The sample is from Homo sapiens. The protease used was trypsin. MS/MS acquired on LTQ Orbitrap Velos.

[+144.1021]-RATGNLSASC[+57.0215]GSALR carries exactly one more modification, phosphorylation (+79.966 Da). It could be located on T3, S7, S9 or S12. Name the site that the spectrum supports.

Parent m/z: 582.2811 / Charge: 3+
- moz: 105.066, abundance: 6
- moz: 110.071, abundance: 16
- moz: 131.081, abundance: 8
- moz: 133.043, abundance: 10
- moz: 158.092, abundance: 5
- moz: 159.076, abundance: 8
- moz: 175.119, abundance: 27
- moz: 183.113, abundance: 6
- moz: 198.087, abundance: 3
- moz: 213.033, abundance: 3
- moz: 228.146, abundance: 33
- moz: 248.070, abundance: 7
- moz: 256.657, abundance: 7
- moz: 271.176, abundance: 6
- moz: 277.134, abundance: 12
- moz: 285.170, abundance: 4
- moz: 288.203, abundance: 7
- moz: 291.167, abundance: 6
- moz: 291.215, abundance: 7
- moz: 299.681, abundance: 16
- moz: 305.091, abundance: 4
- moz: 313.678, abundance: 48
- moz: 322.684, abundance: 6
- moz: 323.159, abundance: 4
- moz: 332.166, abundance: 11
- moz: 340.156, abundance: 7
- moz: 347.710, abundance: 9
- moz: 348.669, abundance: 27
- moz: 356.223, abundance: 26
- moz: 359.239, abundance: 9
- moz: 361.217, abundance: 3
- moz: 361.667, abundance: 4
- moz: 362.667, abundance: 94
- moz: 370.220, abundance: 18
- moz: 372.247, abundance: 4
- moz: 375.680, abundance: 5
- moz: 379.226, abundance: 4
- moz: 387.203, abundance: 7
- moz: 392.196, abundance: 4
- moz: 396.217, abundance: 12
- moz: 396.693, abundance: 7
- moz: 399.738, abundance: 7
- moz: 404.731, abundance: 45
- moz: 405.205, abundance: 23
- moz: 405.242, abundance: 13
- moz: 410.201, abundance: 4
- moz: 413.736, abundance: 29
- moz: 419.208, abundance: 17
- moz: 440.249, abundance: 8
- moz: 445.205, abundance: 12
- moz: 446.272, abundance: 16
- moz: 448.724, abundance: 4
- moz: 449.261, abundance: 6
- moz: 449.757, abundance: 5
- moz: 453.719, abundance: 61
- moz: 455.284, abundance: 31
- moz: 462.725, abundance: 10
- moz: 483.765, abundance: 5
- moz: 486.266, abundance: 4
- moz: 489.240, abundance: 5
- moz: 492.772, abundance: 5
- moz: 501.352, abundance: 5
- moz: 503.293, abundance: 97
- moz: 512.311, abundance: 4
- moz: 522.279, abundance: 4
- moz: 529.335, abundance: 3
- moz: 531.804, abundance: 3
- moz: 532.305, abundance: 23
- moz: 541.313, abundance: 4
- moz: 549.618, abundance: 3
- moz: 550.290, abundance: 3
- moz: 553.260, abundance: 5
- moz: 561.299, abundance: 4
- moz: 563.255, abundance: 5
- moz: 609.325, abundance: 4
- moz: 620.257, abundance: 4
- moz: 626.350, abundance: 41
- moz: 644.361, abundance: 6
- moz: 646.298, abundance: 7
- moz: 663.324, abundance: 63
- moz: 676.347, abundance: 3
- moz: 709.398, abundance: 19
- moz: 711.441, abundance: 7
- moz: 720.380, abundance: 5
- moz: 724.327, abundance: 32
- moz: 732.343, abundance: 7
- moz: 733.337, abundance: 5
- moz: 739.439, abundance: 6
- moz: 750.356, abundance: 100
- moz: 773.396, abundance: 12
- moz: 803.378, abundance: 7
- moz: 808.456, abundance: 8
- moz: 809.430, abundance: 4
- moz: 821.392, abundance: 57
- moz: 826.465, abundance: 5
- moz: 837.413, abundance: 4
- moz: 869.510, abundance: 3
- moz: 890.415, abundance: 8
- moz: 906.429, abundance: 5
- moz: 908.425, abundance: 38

site: T3 | peptide: [+144.1021]-RAT[+79.9663]GNLSASC[+57.0215]GSALR. Looking at b5(2+) at 362.667, b5 at 724.327 and y9 at 908.425, the match is with T3, not with S7. When tested against b5(2+) at 362.667, y7 at 750.356 and y8 at 821.392, the placement at T3 holds and the placement at S9 does not. Judged by b5(2+) at 362.667, y5 at 503.293 and y7 at 750.356, the fit is to T3 and not to S12.

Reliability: 99%
Fragment assignments:
131.081: internal-SA-28
133.043: Imm-C(cam)
158.092: y1-17
159.076: internal-SA
175.119: y1
228.146: b3-98(2+)
248.070: internal-SC[+57.0215]
256.657: b4-98(2+)
271.176: y2-17
277.134: b3(2+)
288.203: y2
305.091: internal-SC[+57.0215]G
313.678: b5-98(2+)
323.159: y6-18(2+)
332.166: y6(2+)
359.239: y3
362.667: b5(2+)
370.220: b6-98(2+)
372.247: b2
375.680: y7(2+)
410.201: b6-18(2+)
413.736: b7-98(2+)
419.208: b6(2+)
446.272: y4
453.719: b7-18(2+)
455.284: b3-98
462.725: b7(2+)
486.266: y5-17
489.240: b8-18(2+)
492.772: b9-98(2+)
503.293: y5
512.311: b4-98
549.618: precursor-98(3+)
553.260: b3
626.350: b5-98
646.298: y6-17
663.324: y6
724.327: b5
732.343: y7-18
733.337: y7-18 M+1
739.439: b6-98
750.356: y7
803.378: y8-18
821.392: y8
826.465: b7-98
837.413: b6
890.415: y9-18
906.429: b7-18
908.425: y9